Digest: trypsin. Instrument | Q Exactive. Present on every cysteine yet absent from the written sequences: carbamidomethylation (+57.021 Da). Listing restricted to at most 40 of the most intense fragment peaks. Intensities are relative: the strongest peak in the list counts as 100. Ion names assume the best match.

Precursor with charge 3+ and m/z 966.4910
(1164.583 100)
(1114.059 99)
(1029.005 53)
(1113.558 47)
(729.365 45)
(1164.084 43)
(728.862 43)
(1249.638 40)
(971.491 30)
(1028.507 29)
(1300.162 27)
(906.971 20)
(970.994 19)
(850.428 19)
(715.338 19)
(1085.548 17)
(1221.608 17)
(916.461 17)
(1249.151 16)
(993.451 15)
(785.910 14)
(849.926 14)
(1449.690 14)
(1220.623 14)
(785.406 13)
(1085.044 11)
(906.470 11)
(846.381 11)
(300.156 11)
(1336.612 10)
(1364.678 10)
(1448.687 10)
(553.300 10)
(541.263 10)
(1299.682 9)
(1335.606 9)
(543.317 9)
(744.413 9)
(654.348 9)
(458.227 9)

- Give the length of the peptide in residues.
  The peptide is 28 residues long.

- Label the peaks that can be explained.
  744.413 y6, 916.461 y8, 728.862 y14^2, 785.406 y15^2, 849.926 y16^2, 906.470 y17^2, 970.994 y18^2, 1028.507 y19^2, 1085.044 y20^2, 1113.558 y21^2, 1164.084 y22^2, 1220.623 y23^2, 300.156 b3, 458.227 b5, 553.300 b6-H2O, 654.348 b7-H2O, 541.263 int(PGIGTD), 729.365 y14^2 M+1, 785.910 y15^2 M+1, 850.428 y16^2 M+1, 906.971 y17^2 M+1, 971.491 y18^2 M+1, 1029.005 y19^2 M+1, 1085.548 y20^2 M+1, 1114.059 y21^2 M+1, 1164.583 y22^2 M+1

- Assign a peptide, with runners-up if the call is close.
  GLETGLTGLDEIEIPGIGTDGDDRNAIR - 99%
Another precursor seems to contribute: VALTVIDNIFMPQDAER [z=2] - 715.338 y6, 846.381 y7, 993.451 y8, 1335.606 y11, 1448.687 y12